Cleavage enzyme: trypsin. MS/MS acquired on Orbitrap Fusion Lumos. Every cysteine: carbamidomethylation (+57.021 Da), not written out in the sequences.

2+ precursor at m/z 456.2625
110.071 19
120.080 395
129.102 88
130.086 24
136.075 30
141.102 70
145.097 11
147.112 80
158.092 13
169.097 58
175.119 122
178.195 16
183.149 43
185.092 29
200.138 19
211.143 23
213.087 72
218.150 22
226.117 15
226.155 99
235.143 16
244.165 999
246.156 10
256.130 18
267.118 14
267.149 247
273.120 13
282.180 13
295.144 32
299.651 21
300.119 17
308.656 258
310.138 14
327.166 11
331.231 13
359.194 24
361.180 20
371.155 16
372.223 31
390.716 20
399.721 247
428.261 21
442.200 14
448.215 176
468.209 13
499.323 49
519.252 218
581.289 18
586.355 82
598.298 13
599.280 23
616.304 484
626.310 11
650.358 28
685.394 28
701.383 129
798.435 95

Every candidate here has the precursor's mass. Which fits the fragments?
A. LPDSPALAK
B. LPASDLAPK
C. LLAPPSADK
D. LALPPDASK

LPDSPALAK, option A. Match counts for b and y ions: 10 for A, 7 for B, 3 for C and 3 for D.

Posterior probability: 0.99
Fragment annotation:
mz,ion
399.721,y8^2+
701.383,y7
798.435,y8
129.102,y1-18
586.355,y6
147.112,y1
499.323,y5
183.149,a2
130.086,y1-17
211.143,b2
218.150,y2
390.716,y8-18^2+
200.138,y2-18
581.289,b6
331.231,y3
Probable co-eluting peptide: FFPASADR, 2+, precursor 455.72. Ions: y1 175.119, b2 295.144, y3 361.180, y4 448.215, y5 519.252, y6 616.304